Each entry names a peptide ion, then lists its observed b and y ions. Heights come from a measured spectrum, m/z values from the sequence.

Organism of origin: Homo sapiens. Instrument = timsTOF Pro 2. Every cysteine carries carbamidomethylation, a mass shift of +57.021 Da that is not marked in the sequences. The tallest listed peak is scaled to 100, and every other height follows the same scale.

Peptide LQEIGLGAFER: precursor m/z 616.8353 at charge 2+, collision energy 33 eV
> 242.150|45 (b2+)
> 371.193|100 (b3+)
> 451.230|13 (y3+)
> 579.289|87 (y5+)
> 692.373|28 (y6+)
> 749.394|53 (y7+)
> 862.478|41 (y8+)
> 991.521|47 (y9+)

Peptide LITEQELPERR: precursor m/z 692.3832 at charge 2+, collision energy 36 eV
> 328.223|64 (b3+)
> 331.220|50 (y2+)
> 557.315|85 (y4+)
> 585.324|36 (b5+)
> 670.399|53 (y5+)
> 714.367|42 (b6+)
> 799.442|17 (y6+)
> 827.451|100 (b7+)
> 927.501|20 (y7+)
> 1053.546|25 (b9+)
> 1157.591|9 (y9+)
> 1209.647|12 (b10+)

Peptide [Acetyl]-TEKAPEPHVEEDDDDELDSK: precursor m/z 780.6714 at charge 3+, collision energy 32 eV
> 401.203|42 (b3+)
> 466.727|48 (b8++)
> 472.240|16 (b4+)
> 516.261|28 (b9++)
> 645.304|100 (b11++)
> 698.336|24 (b6+)
> 704.784|47 (y12++)
> 795.388|18 (b7+)
> 817.844|37 (b14++)
> 821.839|26 (y14++)
> 934.887|68 (y16++)
> 939.879|38 (b16++)
> 970.406|50 (y17++)
> 1097.451|24 (b19++)
> 1309.491|18 (y11+)

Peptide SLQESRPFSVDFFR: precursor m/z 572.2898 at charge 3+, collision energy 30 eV
> 469.256|69 (y3+)
> 507.756|94 (y8++)
> 584.283|11 (y4+)
> 629.322|16 (y10++)
> 693.844|100 (y11++)
> 757.873|49 (y12++)
> 770.383|68 (y6+)
> 917.452|14 (y7+)
> 1014.504|11 (y8+)
> 1257.637|51 (y10+)

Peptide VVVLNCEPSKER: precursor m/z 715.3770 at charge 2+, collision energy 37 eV
> 298.213|78 (b3+)
> 411.297|100 (b4+)
> 519.289|51 (y4+)
> 616.341|72 (y5+)
> 905.415|45 (y7+)
> 1019.457|51 (y8+)
> 1132.542|62 (y9+)
> 1231.610|42 (y10+)

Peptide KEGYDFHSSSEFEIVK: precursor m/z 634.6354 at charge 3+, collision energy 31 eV
> 246.181|22 (y2+)
> 439.196|23 (b7++)
> 478.230|58 (b4+)
> 569.744|27 (b10++)
> 593.257|28 (b5+)
> 634.265|51 (b11++)
> 635.376|21 (y5+)
> 655.325|65 (y11++)
> 707.799|49 (b12++)
> 740.325|10 (b6+)
> 772.320|46 (b13++)
> 822.881|84 (y14++)
> 877.384|14 (b7+)
> 878.397|25 (b15++)
> 887.402|100 (y15++)
> 1025.515|12 (y9+)
> 1162.574|10 (y10+)

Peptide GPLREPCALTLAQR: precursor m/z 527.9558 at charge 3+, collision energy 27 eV
> 294.677|76 (y5++)
> 303.178|25 (y2+)
> 374.215|76 (y3+)
> 424.267|20 (b4+)
> 441.219|37 (b8++)
> 487.299|42 (y4+)
> 553.309|40 (b5+)
> 588.346|100 (y5+)
> 657.851|45 (y11++)
> 701.430|47 (y6+)
> 714.393|18 (y12++)
> 772.468|24 (y7+)
> 810.393|31 (b7+)
> 881.430|47 (b8+)
> 994.514|34 (b9+)
> 1095.562|8 (b10+)

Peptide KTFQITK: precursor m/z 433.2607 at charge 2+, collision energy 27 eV
> 248.160|100 (y2+)
> 489.303|74 (y4+)
> 636.372|84 (y5+)
> 719.409|74 (b6+)
> 737.419|100 (y6+)

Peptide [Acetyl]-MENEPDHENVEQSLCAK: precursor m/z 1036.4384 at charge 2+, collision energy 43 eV
> 303.101|35 (b2+)
> 378.181|82 (y3+)
> 417.144|17 (b3+)
> 491.265|42 (y4+)
> 546.186|17 (b4+)
> 578.297|72 (y5+)
> 835.398|74 (y7+)
> 1048.509|100 (y9+)
> 1237.479|17 (b10+)
> 1314.611|15 (y11+)
> 1366.522|37 (b11+)
> 1526.690|37 (y13+)
> 1581.612|66 (b13+)